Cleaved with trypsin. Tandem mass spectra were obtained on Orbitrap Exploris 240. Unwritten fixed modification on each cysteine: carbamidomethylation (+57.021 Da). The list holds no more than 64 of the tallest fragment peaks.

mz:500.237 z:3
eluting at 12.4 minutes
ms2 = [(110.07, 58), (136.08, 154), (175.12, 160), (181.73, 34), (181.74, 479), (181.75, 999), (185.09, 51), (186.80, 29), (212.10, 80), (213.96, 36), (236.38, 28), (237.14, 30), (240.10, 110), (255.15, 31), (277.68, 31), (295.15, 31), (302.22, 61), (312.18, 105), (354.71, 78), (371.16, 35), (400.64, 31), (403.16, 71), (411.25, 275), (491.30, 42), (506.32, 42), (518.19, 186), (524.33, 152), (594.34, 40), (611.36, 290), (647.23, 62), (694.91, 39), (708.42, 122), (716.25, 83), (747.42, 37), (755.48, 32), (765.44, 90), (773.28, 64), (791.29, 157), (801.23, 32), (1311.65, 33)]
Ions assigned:
ion	m/z
y1+	175.12
y2+	312.18
y3+	411.25
y4+	524.33
y5+	611.36
y6+	708.42
y6++	354.71
y7+	765.44
b4+	518.19
b5+	647.23
b7+	791.29
y2-NH3+	295.15
y4-H2O+	506.32
y5-NH3+	594.34
b6-H2O+	716.25
b7-H2O+	773.28
internal PS	185.09
internal VH	237.14
internal ESGP	371.16
Imm-H	110.07
Imm-Y	136.08
Putative IDs:
1. [Gln->pyro-Glu]-QEYNESGPSIVHR (very high)
Mods: cyclisation to pyroglutamate on the N-terminus; Elemental formula: C64H95N19O23; Explained intensity: 50%; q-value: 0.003; Measured neutral mass: 1497.689 Da